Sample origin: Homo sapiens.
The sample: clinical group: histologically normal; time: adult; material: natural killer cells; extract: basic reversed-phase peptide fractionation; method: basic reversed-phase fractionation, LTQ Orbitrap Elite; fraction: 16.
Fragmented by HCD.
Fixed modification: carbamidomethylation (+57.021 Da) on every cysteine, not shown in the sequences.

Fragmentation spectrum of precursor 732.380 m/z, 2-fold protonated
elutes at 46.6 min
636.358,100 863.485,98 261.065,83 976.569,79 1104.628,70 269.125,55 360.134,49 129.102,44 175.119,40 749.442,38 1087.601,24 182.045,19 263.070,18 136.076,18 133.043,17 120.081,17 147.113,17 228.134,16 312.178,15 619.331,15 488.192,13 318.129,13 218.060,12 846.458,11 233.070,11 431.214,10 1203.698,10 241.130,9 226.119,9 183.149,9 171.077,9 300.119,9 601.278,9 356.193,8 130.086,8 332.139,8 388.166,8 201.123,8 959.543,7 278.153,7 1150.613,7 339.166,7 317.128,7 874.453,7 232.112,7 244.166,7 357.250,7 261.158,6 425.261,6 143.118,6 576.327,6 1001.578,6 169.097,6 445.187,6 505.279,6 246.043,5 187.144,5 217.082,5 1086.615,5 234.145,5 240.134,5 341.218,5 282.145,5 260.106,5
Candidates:
1) [Carbamyl]-GCVQLNLPNLHR: very high
PTMs: carbamylation on the N-terminus
Protein: DNA repair protein complementing XP-C cells (XPC, Q01831)
Species: Homo sapiens
Precursor neutral mass: 1462.745 Da
Fragment annotation: {"133.043": "imm. C(cam)", "175.119": "y1", "228.134": "internal VQ", "232.112": "internal CV-CO", "233.070": "a2", "260.106": "internal CV", "261.065": "b2", "312.178": "y2", "332.139": "a3", "341.218": "internal VQL", "356.193": "internal QLN", "360.134": "b3", "388.166": "internal CVQ", "425.261": "y3", "488.192": "b4", "601.278": "b5", "619.331": "y5-NH3", "636.358": "y5", "749.442": "y6", "846.458": "y7-NH3", "863.485": "y7", "959.543": "y8-NH3", "976.569": "y8", "1087.601": "y9-NH3", "1104.628": "y9", "1203.698": "y10"}